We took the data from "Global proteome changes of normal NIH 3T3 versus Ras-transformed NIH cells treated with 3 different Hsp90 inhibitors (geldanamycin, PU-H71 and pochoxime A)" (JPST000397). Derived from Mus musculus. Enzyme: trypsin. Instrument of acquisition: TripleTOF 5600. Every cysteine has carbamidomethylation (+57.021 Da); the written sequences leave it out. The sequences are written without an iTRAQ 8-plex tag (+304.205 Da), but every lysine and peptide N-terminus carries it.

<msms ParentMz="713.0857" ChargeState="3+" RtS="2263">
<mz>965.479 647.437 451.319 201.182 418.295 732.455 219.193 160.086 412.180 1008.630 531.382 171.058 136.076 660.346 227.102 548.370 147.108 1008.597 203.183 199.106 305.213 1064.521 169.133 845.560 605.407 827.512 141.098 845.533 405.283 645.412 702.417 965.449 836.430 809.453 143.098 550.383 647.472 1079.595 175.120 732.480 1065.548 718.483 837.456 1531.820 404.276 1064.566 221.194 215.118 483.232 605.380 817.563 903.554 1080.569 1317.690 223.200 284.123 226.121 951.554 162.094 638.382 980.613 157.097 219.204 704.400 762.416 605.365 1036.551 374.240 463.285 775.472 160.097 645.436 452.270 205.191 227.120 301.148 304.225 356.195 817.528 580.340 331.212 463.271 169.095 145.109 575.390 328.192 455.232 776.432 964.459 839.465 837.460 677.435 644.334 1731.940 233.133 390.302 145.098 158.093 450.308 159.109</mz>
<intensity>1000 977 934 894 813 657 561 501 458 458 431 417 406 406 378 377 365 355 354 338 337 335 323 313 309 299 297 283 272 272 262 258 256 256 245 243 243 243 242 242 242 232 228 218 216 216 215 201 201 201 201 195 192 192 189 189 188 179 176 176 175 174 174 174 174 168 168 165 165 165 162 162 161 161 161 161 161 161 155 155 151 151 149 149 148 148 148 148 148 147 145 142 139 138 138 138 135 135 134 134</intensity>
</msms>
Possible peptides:
#1 LINSLYPEGQAPVK, probability 99%
Molecular formula: C84[13C]14H161N23[15N]2O27
Theoretical neutral mass: 2136.2404 Da
Error: -2.4 ppm
Explained intensity: 26%
Bond coverage: 11 of 13
From protein: Transgelin-2 (Tagln2, Q9WVA4)
Protein positions: 65-78
Organism: Mus musculus
Measured neutral mass: 2136.235 Da
Peak identities:
451.319 → y(1) +K
550.383 → y(2) +V
647.437 → y(3) +P
718.483 → y(4) +A
903.554 → y(6) +GQ
418.295 → b(1) +L
531.382 → b(2) +I
645.412 → b(3) +N
732.455 → b(4) +S
845.533 → b(5) +L
1008.597 → b(6) +Y
390.302 → a(1)
284.123 → internal PEG
412.180 → internal PEGQ
136.076 → Imm-Y
305.213 → cleaved tag